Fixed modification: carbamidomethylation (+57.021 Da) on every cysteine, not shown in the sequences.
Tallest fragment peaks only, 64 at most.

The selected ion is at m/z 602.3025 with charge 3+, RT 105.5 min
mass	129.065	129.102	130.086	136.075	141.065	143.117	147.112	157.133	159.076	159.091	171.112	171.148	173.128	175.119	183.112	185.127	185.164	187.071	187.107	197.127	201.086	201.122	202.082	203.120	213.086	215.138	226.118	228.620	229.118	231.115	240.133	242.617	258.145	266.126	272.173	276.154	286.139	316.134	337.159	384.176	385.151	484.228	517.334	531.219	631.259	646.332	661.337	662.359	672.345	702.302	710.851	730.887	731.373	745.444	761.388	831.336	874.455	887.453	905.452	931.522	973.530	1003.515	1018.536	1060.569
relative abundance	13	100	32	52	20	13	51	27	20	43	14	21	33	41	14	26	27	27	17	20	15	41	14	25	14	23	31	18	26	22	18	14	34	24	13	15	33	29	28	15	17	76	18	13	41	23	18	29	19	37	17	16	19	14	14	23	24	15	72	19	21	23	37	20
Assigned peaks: 147.112 -> y(1), 905.452 -> y(8), 1018.536 -> y(9), 646.332 -> y(11)^2, 710.851 -> y(12)^2, 187.071 -> b(2), 286.139 -> b(3), 129.102 -> y(1)-18, 130.086 -> y(1)-17, 887.453 -> y(8)-18, 159.076 -> a(2), 258.145 -> a(3), 159.091 -> imm. W
ID: ADVVESWIGEKEN[Deamidated]SLK
Posterior probability: 80%
Alternative assignments: something else (prob. 20%)

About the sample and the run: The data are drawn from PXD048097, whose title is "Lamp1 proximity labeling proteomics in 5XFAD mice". The sample derives from Mus musculus. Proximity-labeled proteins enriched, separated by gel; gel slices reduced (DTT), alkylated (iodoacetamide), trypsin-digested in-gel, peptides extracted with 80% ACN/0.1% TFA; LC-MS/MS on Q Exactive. Experimental condition: treatment: proximity labeling with Lamp1 bait. Proteins were proteolysed with trypsin. MS instrument: Q Exactive | fragmentation: HCD.